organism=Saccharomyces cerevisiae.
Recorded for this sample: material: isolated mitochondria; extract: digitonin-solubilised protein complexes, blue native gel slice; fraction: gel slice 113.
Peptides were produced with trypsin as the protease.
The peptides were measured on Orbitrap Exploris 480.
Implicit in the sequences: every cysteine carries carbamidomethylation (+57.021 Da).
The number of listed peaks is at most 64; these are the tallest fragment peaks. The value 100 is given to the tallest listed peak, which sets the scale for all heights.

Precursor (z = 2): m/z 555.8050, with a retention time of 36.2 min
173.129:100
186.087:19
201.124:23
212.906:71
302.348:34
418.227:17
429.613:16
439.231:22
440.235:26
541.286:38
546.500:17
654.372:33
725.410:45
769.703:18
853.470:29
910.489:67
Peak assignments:
440.235: y3
541.286: y4
654.372: y5
725.410: y6
853.470: y7
910.489: y8
201.124: b2
418.227: y7-H2O++
439.231: b5-H2O
173.129: a2
186.087: int(GQ)
ID: SIGQAITHQR (near certain)
Chemical formula: C46H79N17O15 | Calculated monoisotopic mass: 1109.5942 Da | Share of listed intensity explained: 73% | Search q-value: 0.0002 | Protein: Altered inheritance of mitochondria protein 39, mitochondrial (AIM39, Q08223) | Location: 141-150 | Taxon: Saccharomyces cerevisiae | Measured neutral mass: 1109.595 Da